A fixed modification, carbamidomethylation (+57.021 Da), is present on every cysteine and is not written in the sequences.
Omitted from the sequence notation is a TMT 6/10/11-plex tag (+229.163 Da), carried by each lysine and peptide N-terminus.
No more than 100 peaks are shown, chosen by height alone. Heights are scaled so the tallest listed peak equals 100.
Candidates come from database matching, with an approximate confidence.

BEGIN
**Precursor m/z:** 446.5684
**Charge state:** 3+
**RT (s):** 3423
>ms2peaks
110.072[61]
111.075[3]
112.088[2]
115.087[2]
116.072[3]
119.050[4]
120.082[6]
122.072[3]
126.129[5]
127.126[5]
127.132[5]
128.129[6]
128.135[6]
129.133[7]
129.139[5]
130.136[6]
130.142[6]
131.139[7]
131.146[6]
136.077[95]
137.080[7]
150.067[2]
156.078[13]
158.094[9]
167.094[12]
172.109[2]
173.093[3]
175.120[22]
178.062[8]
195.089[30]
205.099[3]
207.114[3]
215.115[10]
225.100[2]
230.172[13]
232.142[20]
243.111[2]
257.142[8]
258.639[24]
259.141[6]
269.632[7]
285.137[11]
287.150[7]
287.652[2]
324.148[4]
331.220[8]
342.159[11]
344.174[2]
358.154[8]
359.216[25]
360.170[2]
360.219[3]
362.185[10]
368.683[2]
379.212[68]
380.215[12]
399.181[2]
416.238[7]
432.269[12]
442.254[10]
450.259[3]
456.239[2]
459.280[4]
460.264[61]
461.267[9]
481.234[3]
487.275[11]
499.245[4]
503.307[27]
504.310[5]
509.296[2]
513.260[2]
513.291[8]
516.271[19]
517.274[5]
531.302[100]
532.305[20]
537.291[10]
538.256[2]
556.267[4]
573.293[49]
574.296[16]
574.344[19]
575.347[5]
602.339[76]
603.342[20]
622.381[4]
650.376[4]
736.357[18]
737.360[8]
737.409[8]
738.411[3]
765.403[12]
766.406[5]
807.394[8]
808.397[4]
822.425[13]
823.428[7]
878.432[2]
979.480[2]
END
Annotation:
  175.120 y1 +R
  232.142 y2 +G
  379.212 y3 +F
  516.271 y4 +H
  258.639 y4++
  573.293 y5 +G
  287.150 y5++
  736.357 y6 +Y
  368.683 y6++
  807.394 y7 +A
  878.432 y8 +A
  979.480 y9 +T
  359.216 b1 +Q[Deamidated]
  460.264 b2 +T
  531.302 b3 +A
  602.339 b4 +A
  765.403 b5 +Y
  822.425 b6 +G
  158.094 y1-NH3
  215.115 y2-NH3
  362.185 y3-NH3
  499.245 y4-NH3
  556.267 y5-NH3
  360.170 y6-NH3++
  481.234 y9-H2O++
  442.254 b2-H2O
  513.291 b3-H2O
  331.220 a1
  432.269 a2
  503.307 a3
  574.344 a4
  737.409 a5
  167.094 int. GH-CO
  173.093 int. TA
  195.089 int. GH
  205.099 int. FG
  257.142 int. HF-CO
  285.137 int. HF
  342.159 int. GHF
  358.154 int. YGH
  399.181 int. GHFG
  110.072 imm H
  112.088 imm R-NH3
  120.082 imm F
  136.077 imm Y
  230.172 tag ion
  126.129 tag reporter
  127.126 tag reporter
  127.132 tag reporter
  128.129 tag reporter
  128.135 tag reporter
  129.133 tag reporter
  129.139 tag reporter
  130.136 tag reporter
  130.142 tag reporter
  131.139 tag reporter
  131.146 tag reporter
  111.075 imm H 13C
  137.080 imm Y 13C
  259.141 y4++ 13C
  287.652 y5++ 13C
  360.219 b1 13C
  380.215 y3 13C
  461.267 b2 13C
  504.310 a3 13C
  517.274 y4 13C
  532.305 b3 13C
  574.296 y5 13C
  575.347 a4 13C
  603.342 b4 13C
  737.360 y6 13C
  738.411 a5 13C
  766.406 b5 13C
  808.397 y7 13C
  823.428 b6 13C
Match: Q[Deamidated]TAAYGHFGR (confidence 99%)
PTMs: deamidation on Q1; Chemical formula: C57[13C]4H89N16[15N]O17; Calculated mass: 1336.6727 Da; Mass error: +8.0 ppm; Bonds covered: 9 of 9; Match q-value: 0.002; Neutral mass: 1336.683 Da; Residues the ladder does not order: none

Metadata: The sample was taken from Desulfitobacterium hafniense DCB-2. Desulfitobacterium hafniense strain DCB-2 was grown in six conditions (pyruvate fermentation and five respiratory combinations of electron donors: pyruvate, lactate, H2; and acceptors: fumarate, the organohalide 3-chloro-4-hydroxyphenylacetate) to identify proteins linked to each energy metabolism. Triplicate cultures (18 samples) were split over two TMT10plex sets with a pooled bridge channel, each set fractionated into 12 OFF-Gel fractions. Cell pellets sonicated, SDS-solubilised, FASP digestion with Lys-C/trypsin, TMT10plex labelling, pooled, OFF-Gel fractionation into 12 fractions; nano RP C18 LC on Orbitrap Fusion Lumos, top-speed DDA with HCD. Conditions of this sample: strain: DCB-2; material: cells; extract: OFF-Gel peptide fraction; fraction: 10. The digestion used trypsin. Fragmentation was carried out by HCD, with Orbitrap Fusion Lumos as the instrument.